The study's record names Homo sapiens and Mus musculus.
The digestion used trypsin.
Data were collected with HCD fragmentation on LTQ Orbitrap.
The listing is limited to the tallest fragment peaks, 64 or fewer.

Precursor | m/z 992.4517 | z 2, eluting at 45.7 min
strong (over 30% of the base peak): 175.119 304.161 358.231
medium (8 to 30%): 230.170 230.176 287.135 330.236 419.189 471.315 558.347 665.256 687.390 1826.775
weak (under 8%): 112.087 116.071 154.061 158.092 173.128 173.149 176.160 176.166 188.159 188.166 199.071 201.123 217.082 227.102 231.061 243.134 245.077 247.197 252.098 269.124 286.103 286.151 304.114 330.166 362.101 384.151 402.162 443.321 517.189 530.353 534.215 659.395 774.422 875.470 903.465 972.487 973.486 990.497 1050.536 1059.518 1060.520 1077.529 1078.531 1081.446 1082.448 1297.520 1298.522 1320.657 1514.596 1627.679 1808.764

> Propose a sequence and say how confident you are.
[TMT6plex]-QLSESESSLEMDDER [near certain, 99%]

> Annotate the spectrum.
| m/z | ion |
|---|---|
| 175.119 | y1 |
| 304.161 | y2 |
| 419.189 | y3 |
| 534.215 | y4 |
| 665.256 | y5 |
| 1081.446 | y9 |
| 1297.520 | y11 |
| 358.231 | b1 |
| 471.315 | b2 |
| 558.347 | b3 |
| 687.390 | b4 |
| 774.422 | b5 |
| 903.465 | b6 |
| 990.497 | b7 |
| 1077.529 | b8 |
| 158.092 | y1-NH3 |
| 286.151 | y2-H2O |
| 287.135 | y2-NH3 |
| 402.162 | y3-NH3 |
| 517.189 | y4-NH3 |
| 972.487 | b7-H2O |
| 1059.518 | b8-H2O |
| 330.236 | a1 |
| 443.321 | a2 |
| 530.353 | a3 |
| 659.395 | a4 |
| 875.470 | a6 |
| 173.128 | LS-CO internal |
| 199.071 | SE-H2O internal |
| 201.123 | LS internal |
| 217.082 | SE internal |
| 231.061 | DD internal |
| 243.134 | LE internal |
| 245.077 | DE internal |
| 286.103 | SES-H2O internal |
| 304.114 | SES internal |
| 330.166 | LSE internal |
| 362.101 | MDD internal |
| 112.087 | immonium R-NH3 |
| 230.170 | cleaved tag |
| 973.486 | b7-H2O isotope |
| 1060.520 | b8-H2O isotope |
| 1078.531 | b8 isotope |
| 1082.448 | y9 isotope |